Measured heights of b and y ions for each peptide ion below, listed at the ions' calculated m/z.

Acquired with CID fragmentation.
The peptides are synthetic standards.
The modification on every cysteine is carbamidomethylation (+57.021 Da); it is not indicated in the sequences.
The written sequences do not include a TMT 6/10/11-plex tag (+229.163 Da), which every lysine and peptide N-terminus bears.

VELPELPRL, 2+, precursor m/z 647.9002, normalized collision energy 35
(329.24, 17) = b1|(385.26, 21) = y3|
(458.28, 56) = b2|(498.34, 92) = y4|
(571.37, 48) = b3|(582.35, 40) = b8^2|
(627.38, 4) = y5|(668.42, 4) = b4|
(724.44, 40) = y6|(797.46, 100) = b5|
(837.52, 31) = y7|(910.54, 42) = b6|
(966.56, 29) = y8

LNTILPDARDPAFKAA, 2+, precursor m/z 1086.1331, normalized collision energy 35
(343.25, 4) = b1|(457.30, 7) = b2|
(518.35, 4) = y3|(558.34, 15) = b3|
(588.34, 7) = y9^2|(645.85, 2) = y10^2|
(665.42, 5) = y4|(669.88, 2) = b10^2|
(671.43, 31) = b4|(694.38, 1) = y11^2|
(736.46, 2) = y5|(750.92, 1) = y12^2|
(784.51, 40) = b5|(807.46, 2) = y13^2|
(827.46, 2) = b13^2|(833.51, 92) = y6|
(857.99, 2) = y14^2|(881.57, 1) = b6|
(915.01, 3) = y15^2|(948.54, 6) = y7|
(996.59, 68) = b7|(1006.09, 17) = b14^2|
(1041.61, 12) = b15^2|(1067.63, 3) = b8|
(1104.64, 4) = y8|(1175.67, 100) = y9|
(1223.73, 4) = b9|(1290.70, 2) = y10|
(1338.76, 76) = b10|(1387.75, 27) = y11|
(1500.84, 11) = y12|(1506.85, 2) = b12|
(1613.92, 3) = y13|(1653.92, 3) = b13|
(1714.97, 2) = y14|(1829.01, 4) = y15

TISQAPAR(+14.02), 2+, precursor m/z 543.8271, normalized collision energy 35
(189.13, 30) = y1|(260.17, 2) = y2|
(322.18, 1) = y6^2|(331.22, 31) = b1|
(357.22, 16) = y3|(428.26, 14) = y4|
(444.30, 33) = b2|(531.33, 14) = b3|
(556.32, 9) = y5|(643.35, 48) = y6|
(659.39, 40) = b4|(730.43, 100) = b5|
(756.44, 46) = y7|(827.48, 6) = b6|
(898.52, 56) = b7